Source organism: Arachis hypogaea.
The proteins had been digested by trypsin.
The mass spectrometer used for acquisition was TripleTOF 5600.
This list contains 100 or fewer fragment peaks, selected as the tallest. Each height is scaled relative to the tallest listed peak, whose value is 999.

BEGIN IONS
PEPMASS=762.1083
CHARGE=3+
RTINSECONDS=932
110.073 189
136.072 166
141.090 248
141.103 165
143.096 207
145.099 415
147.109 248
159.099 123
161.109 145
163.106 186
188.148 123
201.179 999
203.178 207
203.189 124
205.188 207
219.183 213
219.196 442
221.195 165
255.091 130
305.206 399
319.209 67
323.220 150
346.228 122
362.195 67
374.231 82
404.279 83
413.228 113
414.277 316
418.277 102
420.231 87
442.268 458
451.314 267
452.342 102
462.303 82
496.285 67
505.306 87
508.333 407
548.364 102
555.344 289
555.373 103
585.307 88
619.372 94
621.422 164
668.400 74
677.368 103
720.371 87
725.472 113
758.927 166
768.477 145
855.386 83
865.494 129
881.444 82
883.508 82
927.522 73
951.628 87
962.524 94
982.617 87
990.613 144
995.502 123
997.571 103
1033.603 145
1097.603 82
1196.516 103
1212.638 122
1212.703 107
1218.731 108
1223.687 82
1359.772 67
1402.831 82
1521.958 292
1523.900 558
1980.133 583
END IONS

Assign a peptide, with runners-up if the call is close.
(+304.21)-HIIGEK(+304.21)DDFIGK(+304.21)
Confidence: almost certain
Also possible: none

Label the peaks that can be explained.
451.314 y1 +K(+304.21)
508.333 y2 +G
621.422 y3 +I
768.477 y4 +F
883.508 y5 +D
865.494 y10^2
442.268 b1 +(+304.21)-H
555.344 b2 +I
725.472 b4 +IG
758.927 b8^2
414.277 a1
110.073 imm. H

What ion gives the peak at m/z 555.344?
That's b2 at m/z 555.344, in other words the first 2 residues (HI), charge 1+.